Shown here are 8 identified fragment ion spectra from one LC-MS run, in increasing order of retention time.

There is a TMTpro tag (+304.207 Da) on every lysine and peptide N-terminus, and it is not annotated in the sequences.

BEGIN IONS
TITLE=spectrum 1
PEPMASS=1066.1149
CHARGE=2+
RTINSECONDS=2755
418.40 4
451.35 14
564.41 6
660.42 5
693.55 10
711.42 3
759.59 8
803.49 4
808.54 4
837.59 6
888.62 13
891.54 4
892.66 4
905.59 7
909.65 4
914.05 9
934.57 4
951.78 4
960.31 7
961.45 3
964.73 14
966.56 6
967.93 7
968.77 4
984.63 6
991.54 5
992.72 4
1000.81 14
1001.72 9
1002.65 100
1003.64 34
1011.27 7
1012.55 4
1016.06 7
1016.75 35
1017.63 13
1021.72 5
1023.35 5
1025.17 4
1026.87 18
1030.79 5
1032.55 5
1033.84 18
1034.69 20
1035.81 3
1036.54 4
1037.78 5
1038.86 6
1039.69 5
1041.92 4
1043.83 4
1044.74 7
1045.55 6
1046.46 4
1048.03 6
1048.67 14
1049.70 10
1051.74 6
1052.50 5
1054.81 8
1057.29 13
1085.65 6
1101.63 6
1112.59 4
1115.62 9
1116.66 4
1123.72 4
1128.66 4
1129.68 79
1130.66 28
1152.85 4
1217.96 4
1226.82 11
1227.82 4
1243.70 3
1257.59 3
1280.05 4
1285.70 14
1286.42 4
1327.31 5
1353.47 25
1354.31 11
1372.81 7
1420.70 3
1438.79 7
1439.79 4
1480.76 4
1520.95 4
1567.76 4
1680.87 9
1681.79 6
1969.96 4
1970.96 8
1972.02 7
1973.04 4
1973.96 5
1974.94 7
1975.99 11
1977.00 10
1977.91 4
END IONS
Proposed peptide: LQNVEQLPPDEIK (very high, 99%)
Peak labels:
451.35 → y(1)
564.41 → y(2)
693.55 → y(3)
808.54 → y(4)
905.59 → y(5)
1002.65 → y(6)
1115.62 → y(7)
1243.70 → y(8)
1372.81 → y(9)
418.40 → b(1)
660.42 → b(3)
759.59 → b(4)
888.62 → b(5)
1016.75 → b(6)
1129.68 → b(7)
1226.82 → b(8)
1438.79 → b(10)
1680.87 → b(12)
984.63 → y(6)-H2O
1057.29 → precursor-H2O(2+)
1003.64 → y(6)+i
1017.63 → b(6)+i
1116.66 → y(7)+i
1130.66 → b(7)+i
1227.82 → b(8)+i
1439.79 → b(10)+i
1681.79 → b(12)+i

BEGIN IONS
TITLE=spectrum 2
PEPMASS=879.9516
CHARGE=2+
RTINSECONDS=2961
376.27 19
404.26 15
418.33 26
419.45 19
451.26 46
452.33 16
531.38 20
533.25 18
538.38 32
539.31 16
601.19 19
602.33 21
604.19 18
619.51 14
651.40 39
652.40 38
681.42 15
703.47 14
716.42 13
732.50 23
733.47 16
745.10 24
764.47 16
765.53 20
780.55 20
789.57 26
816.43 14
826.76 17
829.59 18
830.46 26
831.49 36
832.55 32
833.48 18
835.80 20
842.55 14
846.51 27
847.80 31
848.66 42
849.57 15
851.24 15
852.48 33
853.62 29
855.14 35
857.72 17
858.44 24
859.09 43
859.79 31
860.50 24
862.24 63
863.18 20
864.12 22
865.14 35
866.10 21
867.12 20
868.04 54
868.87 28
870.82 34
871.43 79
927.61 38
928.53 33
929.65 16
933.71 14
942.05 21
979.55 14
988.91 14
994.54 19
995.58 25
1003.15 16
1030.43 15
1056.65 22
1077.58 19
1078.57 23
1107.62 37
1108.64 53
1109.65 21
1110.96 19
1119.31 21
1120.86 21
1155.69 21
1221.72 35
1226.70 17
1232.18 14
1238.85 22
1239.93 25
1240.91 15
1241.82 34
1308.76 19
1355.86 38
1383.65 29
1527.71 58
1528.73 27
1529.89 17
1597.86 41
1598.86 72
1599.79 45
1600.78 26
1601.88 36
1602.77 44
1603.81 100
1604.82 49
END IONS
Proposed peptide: AFEQYLNLEDGR (high, 90%)
Peak labels:
703.47 → y(6)
816.43 → y(7)
979.55 → y(8)
1107.62 → y(9)
1383.65 → y(11)
376.27 → b(1)
780.55 → b(4)
1056.65 → b(6)
1527.71 → b(10)
870.82 → precursor-H2O(2+)
1528.73 → b(10)+i

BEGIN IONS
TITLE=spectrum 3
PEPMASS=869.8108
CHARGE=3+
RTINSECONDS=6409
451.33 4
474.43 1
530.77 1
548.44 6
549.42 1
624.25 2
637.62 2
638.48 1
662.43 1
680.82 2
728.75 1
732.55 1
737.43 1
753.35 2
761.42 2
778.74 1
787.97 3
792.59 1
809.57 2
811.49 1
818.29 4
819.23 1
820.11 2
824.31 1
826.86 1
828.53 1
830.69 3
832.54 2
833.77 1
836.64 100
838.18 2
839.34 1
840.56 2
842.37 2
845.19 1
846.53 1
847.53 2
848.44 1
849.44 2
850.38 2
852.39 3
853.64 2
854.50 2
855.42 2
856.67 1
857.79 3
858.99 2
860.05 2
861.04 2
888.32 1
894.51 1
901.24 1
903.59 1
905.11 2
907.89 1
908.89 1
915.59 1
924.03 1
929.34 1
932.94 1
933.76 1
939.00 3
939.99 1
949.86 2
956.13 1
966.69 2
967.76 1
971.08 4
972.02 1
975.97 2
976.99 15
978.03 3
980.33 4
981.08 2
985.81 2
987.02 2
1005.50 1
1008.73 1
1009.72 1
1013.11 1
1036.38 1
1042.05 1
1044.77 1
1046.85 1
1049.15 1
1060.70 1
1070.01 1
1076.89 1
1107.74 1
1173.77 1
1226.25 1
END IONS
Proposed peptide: VAATRQEIFQEQLAAVPEFR (high, 90%)
Peak labels:
451.33 → y(3)
548.44 → y(4)
549.42 → y(4)+i

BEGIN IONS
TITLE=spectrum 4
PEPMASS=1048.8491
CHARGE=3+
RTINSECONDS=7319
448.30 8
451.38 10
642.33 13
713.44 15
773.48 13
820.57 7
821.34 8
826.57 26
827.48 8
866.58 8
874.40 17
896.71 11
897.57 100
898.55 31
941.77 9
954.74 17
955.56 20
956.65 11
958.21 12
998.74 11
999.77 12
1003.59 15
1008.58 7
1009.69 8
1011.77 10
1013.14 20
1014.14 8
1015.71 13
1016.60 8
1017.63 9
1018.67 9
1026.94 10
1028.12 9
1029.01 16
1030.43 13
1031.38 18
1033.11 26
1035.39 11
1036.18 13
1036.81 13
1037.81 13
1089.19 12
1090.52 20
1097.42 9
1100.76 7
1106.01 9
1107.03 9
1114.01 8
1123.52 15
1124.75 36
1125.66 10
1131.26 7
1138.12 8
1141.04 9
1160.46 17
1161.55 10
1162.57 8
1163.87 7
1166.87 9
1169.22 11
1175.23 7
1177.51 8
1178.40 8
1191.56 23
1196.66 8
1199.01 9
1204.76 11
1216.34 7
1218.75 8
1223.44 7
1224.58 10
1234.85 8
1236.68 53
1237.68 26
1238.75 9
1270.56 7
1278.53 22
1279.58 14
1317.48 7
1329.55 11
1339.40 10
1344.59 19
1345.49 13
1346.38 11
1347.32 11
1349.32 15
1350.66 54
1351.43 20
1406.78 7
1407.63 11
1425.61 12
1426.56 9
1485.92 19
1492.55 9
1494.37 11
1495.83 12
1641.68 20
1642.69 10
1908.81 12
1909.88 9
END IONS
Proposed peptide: FNFLAPELPAVSEFSTSETMGHSADR (very high, 99%)
Peak labels:
448.30 → y(4)
642.33 → y(6)
773.48 → y(7)
874.40 → y(8)
1003.59 → y(9)
1090.52 → y(10)
1191.56 → y(11)
1278.53 → y(12)
1425.61 → y(13)
1641.68 → y(15)
821.34 → y(15)(2+)
1908.81 → y(18)
1011.77 → y(19)(2+)
1124.75 → y(21)(2+)
826.57 → b(4)
897.57 → b(5)
1236.68 → b(8)
1349.32 → b(22)(2+)
1407.63 → y(13)-H2O
1218.75 → b(8)-H2O
1177.51 → b(19)-H2O(2+)
713.44 → b(3) or y(13)(2+)
1485.92 → b(25)(2+) or b(11)-H2O
827.48 → b(4)+i
898.55 → b(5)+i
1237.68 → b(8)+i
1279.58 → y(12)+i
1426.56 → y(13)+i
1642.69 → y(15)+i
1909.88 → y(18)+i

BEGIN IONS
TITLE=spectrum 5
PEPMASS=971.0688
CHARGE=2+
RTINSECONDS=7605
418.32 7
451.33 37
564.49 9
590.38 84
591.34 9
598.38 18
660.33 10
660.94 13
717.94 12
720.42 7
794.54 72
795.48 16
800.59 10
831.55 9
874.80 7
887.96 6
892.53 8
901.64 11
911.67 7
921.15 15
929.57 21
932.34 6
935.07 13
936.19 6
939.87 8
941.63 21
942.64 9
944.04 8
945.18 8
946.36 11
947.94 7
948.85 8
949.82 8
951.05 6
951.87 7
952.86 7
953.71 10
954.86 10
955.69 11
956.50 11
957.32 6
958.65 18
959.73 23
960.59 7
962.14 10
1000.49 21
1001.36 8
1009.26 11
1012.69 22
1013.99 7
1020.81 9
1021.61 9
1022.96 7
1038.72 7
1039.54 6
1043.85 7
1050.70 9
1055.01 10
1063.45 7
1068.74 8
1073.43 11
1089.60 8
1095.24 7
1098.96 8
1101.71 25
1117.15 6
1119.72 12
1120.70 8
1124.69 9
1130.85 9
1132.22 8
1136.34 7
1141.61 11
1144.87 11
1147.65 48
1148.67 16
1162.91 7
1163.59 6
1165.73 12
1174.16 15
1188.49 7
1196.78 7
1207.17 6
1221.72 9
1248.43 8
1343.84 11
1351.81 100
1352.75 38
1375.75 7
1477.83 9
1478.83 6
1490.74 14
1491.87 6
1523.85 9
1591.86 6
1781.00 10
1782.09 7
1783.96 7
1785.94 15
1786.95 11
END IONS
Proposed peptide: LGDPLEAFPVFK (very high, 99%)
Peak labels:
451.33 → y(1)
598.38 → y(2)
794.54 → y(4)
941.63 → y(5)
1012.69 → y(6)
1141.61 → y(7)
1351.81 → y(9)
1523.85 → y(11)
418.32 → b(1)
590.38 → b(3)
800.59 → b(5)
929.57 → b(6)
1000.49 → b(7)
1147.65 → b(8)
1343.84 → b(10)
1490.74 → b(11)
1124.69 → y(7)-NH3
911.67 → b(6)-H2O
962.14 → precursor-H2O(2+)
591.34 → b(3)+i
795.48 → y(4)+i
942.64 → y(5)+i
1001.36 → b(7)+i
1148.67 → b(8)+i
1352.75 → y(9)+i
1491.87 → b(11)+i

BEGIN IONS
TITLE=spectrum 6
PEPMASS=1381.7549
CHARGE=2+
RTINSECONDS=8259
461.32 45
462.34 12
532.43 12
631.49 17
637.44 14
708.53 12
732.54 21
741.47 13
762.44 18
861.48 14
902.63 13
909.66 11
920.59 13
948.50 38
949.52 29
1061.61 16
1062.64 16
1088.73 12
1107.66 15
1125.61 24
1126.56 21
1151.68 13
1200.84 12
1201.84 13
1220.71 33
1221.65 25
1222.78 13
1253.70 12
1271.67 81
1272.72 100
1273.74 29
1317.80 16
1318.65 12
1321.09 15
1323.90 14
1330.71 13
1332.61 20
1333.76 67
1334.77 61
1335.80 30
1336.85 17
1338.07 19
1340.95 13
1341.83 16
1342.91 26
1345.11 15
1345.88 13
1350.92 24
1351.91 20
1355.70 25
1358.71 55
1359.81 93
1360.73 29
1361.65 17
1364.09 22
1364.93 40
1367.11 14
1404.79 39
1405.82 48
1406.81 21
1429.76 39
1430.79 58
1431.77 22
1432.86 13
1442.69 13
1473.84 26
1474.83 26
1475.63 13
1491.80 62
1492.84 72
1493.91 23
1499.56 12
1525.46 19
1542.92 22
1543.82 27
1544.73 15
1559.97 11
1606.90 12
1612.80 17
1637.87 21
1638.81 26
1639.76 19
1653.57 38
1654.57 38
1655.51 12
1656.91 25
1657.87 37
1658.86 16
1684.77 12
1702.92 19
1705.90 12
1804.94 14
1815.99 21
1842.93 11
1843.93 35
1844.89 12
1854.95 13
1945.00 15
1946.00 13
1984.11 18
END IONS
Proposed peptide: LNVTSTWNLASPLLSVSVDGTQR (very high, 99%)
Peak labels:
461.32 → y(4)
762.44 → y(7)
861.48 → y(8)
948.50 → y(9)
1061.61 → y(10)
1271.67 → y(12)
1358.71 → y(13)
1429.76 → y(14)
1542.92 → y(15)
1656.91 → y(16)
1842.93 → y(17)
532.43 → b(2)
631.49 → b(3)
732.54 → b(4)
920.59 → b(6)
1220.71 → b(8)
1333.76 → b(9)
1404.79 → b(10)
1491.80 → b(11)
1253.70 → y(12)-H2O
902.63 → b(6)-H2O
1473.84 → b(11)-H2O
1474.83 → b(11)-NH3
1984.11 → b(16)-NH3
462.34 → y(4)+i
949.52 → y(9)+i
1221.65 → b(8)+i
1334.77 → b(9)+i
1475.63 → b(11)-NH3+i

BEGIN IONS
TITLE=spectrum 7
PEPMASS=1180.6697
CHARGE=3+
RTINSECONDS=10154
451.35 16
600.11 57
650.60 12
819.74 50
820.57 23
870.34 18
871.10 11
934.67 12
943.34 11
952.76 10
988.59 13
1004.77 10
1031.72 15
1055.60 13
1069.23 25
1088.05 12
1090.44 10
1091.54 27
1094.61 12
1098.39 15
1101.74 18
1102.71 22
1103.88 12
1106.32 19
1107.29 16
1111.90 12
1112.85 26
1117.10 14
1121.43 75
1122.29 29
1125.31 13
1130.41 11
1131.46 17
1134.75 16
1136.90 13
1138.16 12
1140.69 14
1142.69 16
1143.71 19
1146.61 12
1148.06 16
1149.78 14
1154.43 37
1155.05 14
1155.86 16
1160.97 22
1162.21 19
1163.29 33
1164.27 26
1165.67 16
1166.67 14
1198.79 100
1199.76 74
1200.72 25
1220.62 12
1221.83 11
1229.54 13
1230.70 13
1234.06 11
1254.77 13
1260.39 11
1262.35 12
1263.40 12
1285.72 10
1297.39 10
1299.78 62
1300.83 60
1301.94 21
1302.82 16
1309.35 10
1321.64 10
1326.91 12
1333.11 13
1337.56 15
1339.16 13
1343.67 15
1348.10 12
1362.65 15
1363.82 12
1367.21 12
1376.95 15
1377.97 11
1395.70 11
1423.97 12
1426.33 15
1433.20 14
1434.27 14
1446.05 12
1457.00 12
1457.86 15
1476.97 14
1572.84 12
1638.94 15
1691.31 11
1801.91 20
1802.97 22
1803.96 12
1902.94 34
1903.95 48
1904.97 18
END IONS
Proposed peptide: DGLLGDILQDLNTETPQITPPPVMILK (very high, 99%)
Peak labels:
451.35 → y(1)
1004.77 → y(6)
1198.79 → y(8)
600.11 → y(8)(2+)
1299.78 → y(9)
650.60 → y(9)(2+)
819.74 → y(12)(2+)
870.34 → y(13)(2+)
934.67 → y(14)(2+)
1333.11 → y(21)(2+)
988.59 → b(7)
1229.54 → b(9)
1457.86 → b(11)
1801.91 → b(14)
1902.94 → b(15)
1121.43 → b(18)(2+)
1101.74 → y(7) or b(8)
1220.62 → y(19)(2+) or b(20)(2+)
1199.76 → y(8)+i
1300.83 → y(9)+i
1802.97 → b(14)+i
1903.95 → b(15)+i

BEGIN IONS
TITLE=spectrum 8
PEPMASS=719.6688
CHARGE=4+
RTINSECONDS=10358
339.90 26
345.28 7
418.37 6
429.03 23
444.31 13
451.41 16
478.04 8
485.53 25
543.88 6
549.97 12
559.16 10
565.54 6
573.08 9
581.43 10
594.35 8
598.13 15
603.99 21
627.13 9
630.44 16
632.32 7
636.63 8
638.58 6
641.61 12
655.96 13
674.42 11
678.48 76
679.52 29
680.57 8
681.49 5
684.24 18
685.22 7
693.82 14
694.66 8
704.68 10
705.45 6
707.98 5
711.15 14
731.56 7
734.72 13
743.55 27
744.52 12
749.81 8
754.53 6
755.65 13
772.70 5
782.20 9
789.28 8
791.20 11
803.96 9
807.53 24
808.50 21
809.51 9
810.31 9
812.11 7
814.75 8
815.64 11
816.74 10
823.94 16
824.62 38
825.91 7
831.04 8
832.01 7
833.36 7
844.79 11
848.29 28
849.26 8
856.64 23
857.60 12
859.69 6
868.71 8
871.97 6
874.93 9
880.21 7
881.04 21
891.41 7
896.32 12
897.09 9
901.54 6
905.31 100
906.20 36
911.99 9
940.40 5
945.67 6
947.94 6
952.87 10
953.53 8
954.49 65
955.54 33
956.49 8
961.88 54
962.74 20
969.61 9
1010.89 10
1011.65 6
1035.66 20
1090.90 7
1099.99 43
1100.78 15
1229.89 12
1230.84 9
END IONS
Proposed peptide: LPDLIIFLHTLNNIFEPHVAVR (very high, 99%)
Peak labels:
345.28 → y(3)
444.31 → y(4)
581.43 → y(5)
678.48 → y(6)
339.90 → y(6)(2+)
807.53 → y(7)
954.49 → y(8)
755.65 → y(13)(2+)
823.94 → y(14)(2+)
1010.89 → y(17)(2+)
418.37 → b(1)
630.44 → b(3)
743.55 → b(4)
856.64 → b(5)
969.61 → b(6)
684.24 → b(9)(2+)
734.72 → b(10)(2+)
791.20 → b(11)(2+)
848.29 → b(12)(2+)
905.31 → b(13)(2+)
961.88 → b(14)(2+)
1099.99 → b(16)(2+)
1229.89 → b(8) or y(21)(2+)
679.52 → y(6)+i
744.52 → b(4)+i
857.60 → b(5)+i
955.54 → y(8)+i

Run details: The origin of the sample is Homo sapiens. HEK293T cells were subjected to Torin1 treatment or withdrawal of single amino acids, and newly synthesized proteins were labelled with azidohomoalanine, enriched on streptavidin and quantified by TMTpro 16plex. Sample details: strain: HEK293T; material: cultured cells; extract: AHA-labelled newly synthesized proteins, streptavidin enrichment. Digestion of the proteins employed trypsin. The measurements used Orbitrap Fusion Lumos as the mass spectrometer and CID for fragmentation. The fragment scans are low resolution (about ±0.5 m/z).